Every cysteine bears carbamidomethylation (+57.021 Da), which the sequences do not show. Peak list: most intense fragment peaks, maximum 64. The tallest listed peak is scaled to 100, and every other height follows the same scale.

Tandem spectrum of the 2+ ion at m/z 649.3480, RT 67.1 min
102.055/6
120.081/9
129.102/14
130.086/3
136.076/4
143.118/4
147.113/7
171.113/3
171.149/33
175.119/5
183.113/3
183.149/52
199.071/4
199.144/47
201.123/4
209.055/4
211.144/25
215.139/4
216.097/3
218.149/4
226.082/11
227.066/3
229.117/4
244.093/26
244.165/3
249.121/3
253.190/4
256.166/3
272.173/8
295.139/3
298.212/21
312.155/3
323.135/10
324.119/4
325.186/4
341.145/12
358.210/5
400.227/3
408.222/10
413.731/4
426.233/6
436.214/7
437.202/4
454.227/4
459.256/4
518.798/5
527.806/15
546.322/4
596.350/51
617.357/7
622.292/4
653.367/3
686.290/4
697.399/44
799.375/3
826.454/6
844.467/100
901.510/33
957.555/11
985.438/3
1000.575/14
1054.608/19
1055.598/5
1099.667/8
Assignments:
y1 +R: 175.12
y2 +P: 272.17
y3 +Q: 400.23
y5 +PV: 596.35
y6 +T: 697.40
y7 +F: 844.47
y8 +I: 957.56
y9 +P: 1054.61
y9(2+): 527.81
b2 +EN: 244.09
b3 +P: 341.15
b4 +I: 454.23
y7-18: 826.45
y7-18(2+): 413.73
y9-18(2+): 518.80
b2-18: 226.08
b2-17: 227.07
b3-18: 323.14
b3-17: 324.12
b4-18: 436.21
b4-17: 437.20
a1: 102.06
a2: 216.10
a4: 426.23
int PI-28: 183.15
int PI: 211.14
int FT: 249.12
int NPI: 325.19
int PIF: 358.21
int PIFT: 459.26
imm(F): 120.08
Sequence: ENPIFTPVQPR (confidence 99%)
Modifications: none; Elemental formula: C59H92N16O17; Theoretical neutral mass: 1296.6826 Da; Matched intensity: 63%; Bonds covered: 8 of 10; Order not fixed by the main ion series: E1-N2, P7-V8
Another precursor seems to contribute: VVVVGGGIAGSAIAK, charge 2, m/z 649.39; its peaks: y1 147.11, b2 199.14, y2 218.15, b3 298.21, y6 546.32, y7 617.36, y11 901.51, y12 1000.58

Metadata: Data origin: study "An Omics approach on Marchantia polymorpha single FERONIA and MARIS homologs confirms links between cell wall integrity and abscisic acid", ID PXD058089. The sample was prepared from Marchantia polymorpha. Sample details: run type: fraction series; material: thallus with rhizoids; pooled conditions: Tak-1, Tak-2, Mpfer-1, Mpmri-1; extract: strong cation exchange fractionation; fraction: SCX fraction 6. The peptides come from proteins digested with trypsin. Recorded with HCD fragmentation (instrument: Q Exactive Plus).